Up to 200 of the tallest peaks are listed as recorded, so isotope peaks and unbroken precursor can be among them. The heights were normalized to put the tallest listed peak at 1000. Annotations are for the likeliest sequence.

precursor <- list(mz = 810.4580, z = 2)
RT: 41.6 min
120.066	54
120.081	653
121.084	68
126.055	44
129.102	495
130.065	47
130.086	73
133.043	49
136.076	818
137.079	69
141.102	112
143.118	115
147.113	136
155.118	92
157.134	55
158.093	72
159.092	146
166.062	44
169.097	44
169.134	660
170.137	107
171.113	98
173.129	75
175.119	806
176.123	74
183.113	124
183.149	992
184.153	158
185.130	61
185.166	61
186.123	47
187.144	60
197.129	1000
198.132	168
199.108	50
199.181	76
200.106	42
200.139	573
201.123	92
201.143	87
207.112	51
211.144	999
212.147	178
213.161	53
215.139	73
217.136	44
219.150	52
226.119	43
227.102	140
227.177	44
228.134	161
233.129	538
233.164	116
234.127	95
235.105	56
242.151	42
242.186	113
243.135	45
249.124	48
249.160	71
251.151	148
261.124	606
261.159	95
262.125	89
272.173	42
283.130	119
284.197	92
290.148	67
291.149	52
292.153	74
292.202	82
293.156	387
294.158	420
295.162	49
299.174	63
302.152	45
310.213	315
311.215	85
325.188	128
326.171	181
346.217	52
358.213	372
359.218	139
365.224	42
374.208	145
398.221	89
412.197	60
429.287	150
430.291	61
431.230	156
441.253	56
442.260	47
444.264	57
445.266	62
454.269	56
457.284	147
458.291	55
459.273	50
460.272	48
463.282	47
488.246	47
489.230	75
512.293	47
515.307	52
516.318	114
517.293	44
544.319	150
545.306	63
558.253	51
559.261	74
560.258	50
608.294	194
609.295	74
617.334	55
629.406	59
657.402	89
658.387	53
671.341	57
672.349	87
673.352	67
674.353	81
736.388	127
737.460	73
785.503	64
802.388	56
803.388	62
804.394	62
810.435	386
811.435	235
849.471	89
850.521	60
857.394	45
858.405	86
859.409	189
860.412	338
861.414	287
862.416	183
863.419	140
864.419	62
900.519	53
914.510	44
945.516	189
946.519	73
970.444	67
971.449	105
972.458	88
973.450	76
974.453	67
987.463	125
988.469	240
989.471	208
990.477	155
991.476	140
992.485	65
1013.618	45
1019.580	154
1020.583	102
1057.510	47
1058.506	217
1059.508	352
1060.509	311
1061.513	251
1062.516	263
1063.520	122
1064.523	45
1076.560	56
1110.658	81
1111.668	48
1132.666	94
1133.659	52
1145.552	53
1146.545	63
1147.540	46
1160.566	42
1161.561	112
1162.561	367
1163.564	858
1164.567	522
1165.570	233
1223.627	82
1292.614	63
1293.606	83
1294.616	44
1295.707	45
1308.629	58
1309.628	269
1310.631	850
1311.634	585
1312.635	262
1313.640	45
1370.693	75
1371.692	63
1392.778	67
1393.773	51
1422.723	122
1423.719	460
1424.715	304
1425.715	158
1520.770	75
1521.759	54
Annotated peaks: 120.066 [y1]; 136.076 [imm. Y]; 137.079 [imm. Y+i]; 200.139 [a2]; 201.143 [a2+i]; 228.134 [b2]; 283.130 [y2]; 325.188 [b3]; 488.246 [b4]; 608.294 [y5]; 609.295 [y5+i]; 736.388 [y6]; 849.471 [y7]; 1019.580 [y9]; 1020.583 [y9+i]; 1132.666 [y10]; 1133.659 [y10+i]; 1392.778 [y12]; 1393.773 [y12+i]
Interpretation: NLPYIGILKPEVYT, probability 0.85
Modified residues: none
Formula: C78H122N16O21
Monoisotopic mass: 1618.8970 Da
Bonds covered: 9 of 13
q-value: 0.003
Precursor neutral mass: 1618.901 Da
Specificity: one end was not made by the enzyme
Order taken from the database: N1-L2, G6-I7, P10-V12

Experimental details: The protease here was trypsin. Setup: Q Exactive HF, HCD.